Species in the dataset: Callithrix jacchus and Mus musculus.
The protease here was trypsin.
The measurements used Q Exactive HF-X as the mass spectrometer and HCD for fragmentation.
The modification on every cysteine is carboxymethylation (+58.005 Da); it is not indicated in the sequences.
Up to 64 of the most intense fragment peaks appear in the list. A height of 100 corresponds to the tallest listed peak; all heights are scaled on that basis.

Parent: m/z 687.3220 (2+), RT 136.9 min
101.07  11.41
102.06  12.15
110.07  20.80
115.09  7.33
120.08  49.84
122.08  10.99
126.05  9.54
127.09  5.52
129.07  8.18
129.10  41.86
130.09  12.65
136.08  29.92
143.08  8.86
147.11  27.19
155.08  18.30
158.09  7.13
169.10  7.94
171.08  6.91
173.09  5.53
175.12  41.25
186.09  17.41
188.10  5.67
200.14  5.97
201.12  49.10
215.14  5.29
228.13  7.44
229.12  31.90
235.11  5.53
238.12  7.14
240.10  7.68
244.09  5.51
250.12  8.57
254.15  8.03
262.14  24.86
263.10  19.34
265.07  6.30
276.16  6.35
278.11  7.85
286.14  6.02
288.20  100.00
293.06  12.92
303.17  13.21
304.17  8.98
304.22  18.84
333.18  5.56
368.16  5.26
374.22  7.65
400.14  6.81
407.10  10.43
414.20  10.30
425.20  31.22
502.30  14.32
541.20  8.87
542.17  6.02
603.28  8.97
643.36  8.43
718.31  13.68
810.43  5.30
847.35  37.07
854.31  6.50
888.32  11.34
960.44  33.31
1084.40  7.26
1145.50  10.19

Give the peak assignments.
immonium Q = 101.07 | immonium E = 102.06 | y1-NH3 = 158.09 | y1 = 175.12 | a2 = 201.12 | b2 = 229.12 | b3 = 286.14 | y3 = 374.22 | b4 = 414.20 | y5 = 603.28 | y6 = 718.31 | y7 = 847.35 | y8 = 960.44

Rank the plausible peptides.
DLGQIEDNDQAR - 90%